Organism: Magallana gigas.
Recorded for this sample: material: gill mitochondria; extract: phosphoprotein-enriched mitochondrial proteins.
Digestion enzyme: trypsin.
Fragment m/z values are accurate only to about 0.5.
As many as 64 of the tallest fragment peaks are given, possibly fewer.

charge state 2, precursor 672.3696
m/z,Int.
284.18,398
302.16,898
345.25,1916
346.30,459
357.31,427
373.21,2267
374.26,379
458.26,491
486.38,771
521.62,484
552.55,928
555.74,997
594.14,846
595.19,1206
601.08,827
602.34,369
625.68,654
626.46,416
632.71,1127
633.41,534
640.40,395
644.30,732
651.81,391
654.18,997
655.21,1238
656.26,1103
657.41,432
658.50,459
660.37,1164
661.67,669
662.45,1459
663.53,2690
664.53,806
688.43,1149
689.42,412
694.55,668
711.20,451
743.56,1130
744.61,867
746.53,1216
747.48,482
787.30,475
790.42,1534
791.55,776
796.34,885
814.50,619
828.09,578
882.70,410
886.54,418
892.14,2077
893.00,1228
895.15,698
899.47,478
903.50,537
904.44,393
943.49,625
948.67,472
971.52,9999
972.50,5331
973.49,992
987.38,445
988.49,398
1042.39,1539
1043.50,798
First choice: GPFAPSVSPFPLK
Match confidence: 0.99
Other contenders: nothing close
Formula: C66H98N14O16; Theoretical neutral mass: 1342.7285 Da; Precursor mass error: -2.9 ppm; Explained intensity: 36%; Bond coverage: 4 of 12; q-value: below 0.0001; Source protein: Failed axon connections-like protein (A0A8W8J1F0); Location: 48-60; Species: Magallana gigas; Observed mass: 1342.725 Da; Order not fixed by the main ion series: G1-F3, P5-V7, S8-F10, P11-K13
Identified fragments: y3 at 357.31, y6 at 688.43, y9 at 971.52, b3 at 302.16, b4 at 373.21, b10 at 987.38, b3-18 at 284.18, parent-18(2+) at 663.53, b4 isotope at 374.26, y6 isotope at 689.42, y9 isotope at 972.50